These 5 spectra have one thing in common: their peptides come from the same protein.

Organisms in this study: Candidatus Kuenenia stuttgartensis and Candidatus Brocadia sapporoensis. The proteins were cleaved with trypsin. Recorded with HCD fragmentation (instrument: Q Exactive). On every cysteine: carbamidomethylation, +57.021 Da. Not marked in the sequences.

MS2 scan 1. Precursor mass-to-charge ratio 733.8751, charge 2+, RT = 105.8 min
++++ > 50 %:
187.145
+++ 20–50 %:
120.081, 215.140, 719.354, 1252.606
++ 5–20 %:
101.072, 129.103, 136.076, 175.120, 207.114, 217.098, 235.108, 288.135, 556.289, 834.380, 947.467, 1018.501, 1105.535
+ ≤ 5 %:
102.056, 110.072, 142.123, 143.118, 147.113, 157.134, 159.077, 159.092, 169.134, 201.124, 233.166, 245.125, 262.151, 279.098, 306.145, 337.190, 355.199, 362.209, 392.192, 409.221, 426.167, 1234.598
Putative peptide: TIFSAIDYFFSR, firm, 99%
Labelled peaks: 120.081 = imm(F); 136.076 = imm(Y); 159.077 = int. SA; 175.120 = y1; 187.145 = a2; 207.114 = int. FS-CO; 215.140 = b2; 217.098 = int. FS-H2O; 235.108 = int. FS; 245.125 = y2-NH3; 262.151 = y2; 279.098 = int. DY; 288.135 = int. FSA-H2O; 306.145 = int. FSA; 362.209 = b3; 392.192 = y3-NH3; 409.221 = y3; 426.167 = int. DYF; 556.289 = y4; 719.354 = y5; 834.380 = y6; 947.467 = y7; 1018.501 = y8; 1105.535 = y9; 1234.598 = y10-H2O; 1252.606 = y10

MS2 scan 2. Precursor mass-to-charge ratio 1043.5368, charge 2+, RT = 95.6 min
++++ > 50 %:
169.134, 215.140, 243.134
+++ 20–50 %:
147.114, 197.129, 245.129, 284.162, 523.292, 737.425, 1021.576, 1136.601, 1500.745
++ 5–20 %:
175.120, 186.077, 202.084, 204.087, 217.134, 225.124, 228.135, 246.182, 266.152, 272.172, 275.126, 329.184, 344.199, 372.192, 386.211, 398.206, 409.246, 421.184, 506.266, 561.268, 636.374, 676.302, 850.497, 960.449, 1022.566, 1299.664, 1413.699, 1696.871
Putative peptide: EIFPVSNYDGNITLNYVK, firm, 99%
Labelled peaks: 147.114 = y1; 169.134 = int. PV-CO; 197.129 = int. PV; 202.084 = int. SN; 215.140 = a2; 217.134 = int. FP-CO; 225.124 = b2-H2O; 228.135 = int. NI; 243.134 = b2; 245.129 = int. FP; 246.182 = y2; 266.152 = int. PVS-H2O; 284.162 = int. PVS; 329.184 = int. NIT; 344.199 = int. FPV; 372.192 = b3-H2O; 398.206 = int. PVSN; 409.246 = y3; 506.266 = y4-NH3; 523.292 = y4; 561.268 = int. PVSNY; 636.374 = y5; 676.302 = int. PVSNYD; 737.425 = y6; 850.497 = y7; 1021.576 = y9; 1136.601 = y10; 1299.664 = y11; 1413.699 = y12; 1500.745 = y13; 1696.871 = y15

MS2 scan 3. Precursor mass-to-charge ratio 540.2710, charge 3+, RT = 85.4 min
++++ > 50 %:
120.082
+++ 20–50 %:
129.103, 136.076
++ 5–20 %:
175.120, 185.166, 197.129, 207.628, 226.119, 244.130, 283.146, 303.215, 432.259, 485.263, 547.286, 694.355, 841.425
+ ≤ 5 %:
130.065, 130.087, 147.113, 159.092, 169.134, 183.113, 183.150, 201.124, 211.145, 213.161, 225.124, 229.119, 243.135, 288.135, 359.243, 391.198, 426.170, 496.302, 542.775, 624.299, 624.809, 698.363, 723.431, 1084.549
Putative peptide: (pyro)-QLFYDKFFDEKR, firm, 99%
Labelled peaks: 120.082 = imm(F); 136.076 = imm(Y); 175.120 = y1; 197.129 = a2; 207.628 = y3-H2O++; 225.124 = b2; 244.130 = int. DK; 303.215 = y2; 391.198 = int. DKF; 426.170 = int. FYD; 432.259 = y3; 485.263 = y7++; 542.775 = y8++; 547.286 = y4; 694.355 = y5; 841.425 = y6; 1084.549 = y8

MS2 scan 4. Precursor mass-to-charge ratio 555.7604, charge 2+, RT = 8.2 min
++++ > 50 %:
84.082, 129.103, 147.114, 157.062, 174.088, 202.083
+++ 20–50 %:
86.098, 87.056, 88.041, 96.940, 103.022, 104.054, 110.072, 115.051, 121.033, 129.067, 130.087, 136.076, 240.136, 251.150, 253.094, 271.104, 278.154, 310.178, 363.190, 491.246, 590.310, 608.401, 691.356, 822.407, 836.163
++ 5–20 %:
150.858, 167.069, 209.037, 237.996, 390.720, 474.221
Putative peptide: NSSMTVQSEK, firm, 99%
Labelled peaks: 84.082 = imm(K-NH3); 87.056 = a1; 104.054 = imm(M); 129.103 = y1-H2O; 130.087 = y1-NH3; 147.114 = y1; 174.088 = a2; 202.083 = b2; 271.104 = b3-H2O; 363.190 = y3; 474.221 = y4-NH3; 491.246 = y4; 590.310 = y5; 691.356 = y6; 822.407 = y7

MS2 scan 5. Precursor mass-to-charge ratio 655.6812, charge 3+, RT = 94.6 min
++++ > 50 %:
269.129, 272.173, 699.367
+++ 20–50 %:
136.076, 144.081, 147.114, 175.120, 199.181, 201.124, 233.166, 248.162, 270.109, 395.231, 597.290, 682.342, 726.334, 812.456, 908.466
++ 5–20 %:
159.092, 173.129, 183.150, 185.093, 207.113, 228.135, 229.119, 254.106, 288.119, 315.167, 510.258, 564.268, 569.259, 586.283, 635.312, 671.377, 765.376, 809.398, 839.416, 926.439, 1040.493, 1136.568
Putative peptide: KVEDNLILNSLESDFTK, firm, 99%
Labelled peaks: 147.114 = y1; 248.162 = y2; 315.167 = int. LNS; 395.231 = y3; 510.258 = y4; 569.259 = b5-NH3; 586.283 = b5; 597.290 = y5; 671.377 = a6; 682.342 = b6-NH3; 699.367 = b6; 726.334 = y6; 812.456 = b7; 839.416 = y7; 1040.493 = y9

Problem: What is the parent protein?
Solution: DNA-directed RNA polymerase subunit beta (rpoB, Q1Q128, Kuenenia stuttgartiensis).

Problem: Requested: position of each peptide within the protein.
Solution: EIFPVSNYDGNITLNYVK (50-67), KVEDNLILNSLESDFTK (271-287), QLFYDKFFDEKR (313-324), TIFSAIDYFFSR (429-440), NSSMTVQSEK (643-652).

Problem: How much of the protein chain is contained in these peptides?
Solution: 69 of its 1230 residues (6%).